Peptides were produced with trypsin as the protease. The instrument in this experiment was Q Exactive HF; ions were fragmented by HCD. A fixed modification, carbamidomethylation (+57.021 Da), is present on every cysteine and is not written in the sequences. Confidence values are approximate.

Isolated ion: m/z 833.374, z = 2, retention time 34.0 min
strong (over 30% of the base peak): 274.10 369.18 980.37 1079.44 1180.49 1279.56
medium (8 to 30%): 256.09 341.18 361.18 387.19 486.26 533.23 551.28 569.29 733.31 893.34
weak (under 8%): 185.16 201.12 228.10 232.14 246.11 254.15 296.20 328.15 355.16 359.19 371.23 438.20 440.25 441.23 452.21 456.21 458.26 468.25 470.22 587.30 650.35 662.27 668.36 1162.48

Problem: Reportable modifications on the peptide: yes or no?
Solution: No, there is none to report.

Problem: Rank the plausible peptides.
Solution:
- DGTLVTVSCAEGDEGR (prob. 0.99)

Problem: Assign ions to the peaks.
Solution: y11 1180.49, y9 980.37, b3 274.10, b4-H2O 369.18, y10 1079.44, y12 1279.56, b4 387.19, b3-H2O 256.09, y8 893.34, b6-H2O 569.29, y3 361.18, y5 533.23, y7 733.31, b5 486.26, b5-H2O 468.25, y6 662.27, y2 232.14, b7-H2O 668.36, a5 458.26, a4 359.19, a3 246.11, internal-VT 201.12, b6 587.30, y11-H2O 1162.48, internal-GTLV 371.23

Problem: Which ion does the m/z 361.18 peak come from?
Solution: Assignment for m/z 361.18: y3, i.e. the last 3 residues (EGR), charge 1+.

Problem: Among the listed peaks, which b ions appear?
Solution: b3, b4, b5 and b6.

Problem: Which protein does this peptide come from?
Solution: Phosphoenolpyruvate synthase (ppsA, Q0KA33), residues 449 to 464.